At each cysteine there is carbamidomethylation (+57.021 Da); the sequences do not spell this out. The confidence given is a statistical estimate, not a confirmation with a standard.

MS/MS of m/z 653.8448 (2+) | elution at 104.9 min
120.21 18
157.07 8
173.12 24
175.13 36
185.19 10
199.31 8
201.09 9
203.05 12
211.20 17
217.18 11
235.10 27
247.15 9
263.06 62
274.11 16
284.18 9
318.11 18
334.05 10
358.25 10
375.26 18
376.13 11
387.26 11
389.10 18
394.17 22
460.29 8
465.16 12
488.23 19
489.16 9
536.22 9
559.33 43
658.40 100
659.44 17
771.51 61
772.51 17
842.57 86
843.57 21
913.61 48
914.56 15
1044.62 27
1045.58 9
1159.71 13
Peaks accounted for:
ion	m/z
y6	658.40
y8	842.57
b2	263.06
y7	771.51
y9	913.61
y5	559.33
y1	175.13
a2	235.10
y10	1044.62
b3	394.17
y8 M+1	843.57
y4	488.23
y3	375.26
y6 M+1	659.44
y7 M+1	772.51
y11	1159.71
b4	465.16
y3-NH3	358.25
y10 M+1	1045.58
b5	536.22
y4 M+1	489.16
y1-H2O	157.07
Suggested sequence: FDMAAIVALAER 0.99
Elemental formula: C58H95N15O17S; Calculated mass: 1305.6751 Da; Precursor mass error: -0.0 ppm; Share of listed intensity explained: 74%; Source protein: Thiamine pyrophosphate enzyme-like TPP binding protein (MSMEI_5442, I7FSS5); Protein's organism: Mycolicibacterium smegmatis; Residues whose order the peaks leave open: A10-E11

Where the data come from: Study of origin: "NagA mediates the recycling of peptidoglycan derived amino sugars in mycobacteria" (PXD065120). The sample originates from Mycolicibacterium smegmatis. Sample details: material: whole cells; medium: Middlebrook 7H9; time: mid-exponential phase (OD600 0.8); genotype: wild type. The enzyme used for digestion was trypsin. The mass spectrometer was Orbitrap Fusion. The fragment scans are low resolution (about ±0.5 m/z).